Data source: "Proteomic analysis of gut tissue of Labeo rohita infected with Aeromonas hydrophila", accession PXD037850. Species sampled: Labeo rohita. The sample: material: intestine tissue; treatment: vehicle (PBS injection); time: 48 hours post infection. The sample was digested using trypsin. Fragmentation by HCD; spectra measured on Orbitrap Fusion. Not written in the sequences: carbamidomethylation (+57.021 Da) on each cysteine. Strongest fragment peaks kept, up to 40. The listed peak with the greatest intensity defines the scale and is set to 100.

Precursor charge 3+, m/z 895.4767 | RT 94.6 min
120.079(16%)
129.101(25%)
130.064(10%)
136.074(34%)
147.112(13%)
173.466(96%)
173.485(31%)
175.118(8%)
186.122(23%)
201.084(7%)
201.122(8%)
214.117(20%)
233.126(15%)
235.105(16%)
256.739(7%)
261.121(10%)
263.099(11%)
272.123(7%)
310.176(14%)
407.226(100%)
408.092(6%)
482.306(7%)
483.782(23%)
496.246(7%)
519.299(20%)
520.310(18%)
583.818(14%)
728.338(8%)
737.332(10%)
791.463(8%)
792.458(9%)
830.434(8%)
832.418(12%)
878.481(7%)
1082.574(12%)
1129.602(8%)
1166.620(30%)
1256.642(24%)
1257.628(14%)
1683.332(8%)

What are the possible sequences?
  NVKPIETLAAEYVSSGFSGTLIPYK	0.99

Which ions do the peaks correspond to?
120.079 immonium F; 129.101 y1-H2O; 136.074 immonium Y; 147.112 y1; 186.122 a2; 201.084 int AE; 214.117 b2; 233.126 int PY-CO; 235.105 int FS; 261.121 int PY; 272.123 int AAE; 310.176 y2; 407.226 y3; 483.782 b9(2+); 519.299 b10(2+); 520.310 y4; 583.818 b11(2+); 791.463 y7; 830.434 b16(2+); 878.481 y8; 1082.574 y10; 1166.620 b11; 1256.642 y12

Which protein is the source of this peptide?
Dehydrogenase/reductase SDR family member 11 (H4Q32_013056, A0ABQ8LZY2), residues 425 to 449.